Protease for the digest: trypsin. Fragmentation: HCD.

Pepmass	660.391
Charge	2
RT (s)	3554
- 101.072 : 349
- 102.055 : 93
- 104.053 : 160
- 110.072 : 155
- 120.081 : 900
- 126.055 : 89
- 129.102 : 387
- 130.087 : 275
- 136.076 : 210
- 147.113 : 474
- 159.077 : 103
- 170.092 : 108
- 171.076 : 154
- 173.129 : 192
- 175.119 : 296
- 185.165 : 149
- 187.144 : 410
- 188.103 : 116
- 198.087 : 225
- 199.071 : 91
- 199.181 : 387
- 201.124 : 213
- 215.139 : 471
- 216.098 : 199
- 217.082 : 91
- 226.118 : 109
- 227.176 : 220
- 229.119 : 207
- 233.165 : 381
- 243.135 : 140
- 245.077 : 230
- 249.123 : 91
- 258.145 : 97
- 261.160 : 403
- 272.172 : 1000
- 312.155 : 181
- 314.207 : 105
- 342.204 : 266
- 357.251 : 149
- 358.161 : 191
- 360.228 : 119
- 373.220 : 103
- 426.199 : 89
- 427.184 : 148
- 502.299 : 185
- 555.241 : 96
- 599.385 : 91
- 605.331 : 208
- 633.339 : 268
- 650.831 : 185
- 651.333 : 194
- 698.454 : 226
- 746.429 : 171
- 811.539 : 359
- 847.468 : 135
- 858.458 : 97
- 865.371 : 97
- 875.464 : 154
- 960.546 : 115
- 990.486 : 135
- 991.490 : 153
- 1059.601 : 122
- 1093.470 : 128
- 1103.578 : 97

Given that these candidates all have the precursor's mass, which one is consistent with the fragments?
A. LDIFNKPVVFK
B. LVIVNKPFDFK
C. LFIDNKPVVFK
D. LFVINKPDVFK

D

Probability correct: 99%
Identified fragments: {"y1": 147.113, "y5": 605.331, "y7": 847.468, "y8": 960.546, "b2": 261.160, "b3": 360.228, "y1-H2O": 129.102, "y1-NH3": 130.087, "a2": 233.165, "int(PDV)": 312.155, "imm(F)": 120.081}